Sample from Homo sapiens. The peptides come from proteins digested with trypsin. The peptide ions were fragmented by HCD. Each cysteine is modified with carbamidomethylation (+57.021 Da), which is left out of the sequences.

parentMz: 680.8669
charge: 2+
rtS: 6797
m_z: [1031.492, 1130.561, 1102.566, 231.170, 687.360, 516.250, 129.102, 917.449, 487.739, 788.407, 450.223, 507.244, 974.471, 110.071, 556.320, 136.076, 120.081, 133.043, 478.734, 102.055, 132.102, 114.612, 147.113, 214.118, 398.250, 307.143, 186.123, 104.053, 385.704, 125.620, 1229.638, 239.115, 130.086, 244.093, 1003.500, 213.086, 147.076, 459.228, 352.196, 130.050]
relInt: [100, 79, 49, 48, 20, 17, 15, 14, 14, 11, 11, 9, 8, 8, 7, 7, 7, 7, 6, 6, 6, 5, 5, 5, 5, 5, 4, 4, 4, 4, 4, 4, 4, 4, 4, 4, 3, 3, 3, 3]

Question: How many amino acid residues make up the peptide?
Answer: 13 residues long.

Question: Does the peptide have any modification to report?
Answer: None to report.

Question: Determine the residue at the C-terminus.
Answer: The residue is leucine or isoleucine (L/I).

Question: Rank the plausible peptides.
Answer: RLQSAMTEGGVVL [very strong]

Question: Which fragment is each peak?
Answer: b10 (1031.492), b11 (1130.561), a11 (1102.566), y2 (231.170), b6 (687.360), b10²⁺ (516.250), b8 (917.449), b9²⁺ (487.739), b7 (788.407), b8-H2O²⁺ (450.223), b10-H2O²⁺ (507.244), b9 (974.471), b5 (556.320), b9-H2O²⁺ (478.734), imm. E (102.055), y1 (132.102), internal-GGV (214.118), b3 (398.250), imm. M (104.053), b7-H2O²⁺ (385.704), b12 (1229.638), internal-EGG (244.093), a10 (1003.500), b8²⁺ (459.228)

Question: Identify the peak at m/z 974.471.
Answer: m/z 974.471: b9, the first 9 residues (RLQSAMTEG), charge 1+.

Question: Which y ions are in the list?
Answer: y1 and y2.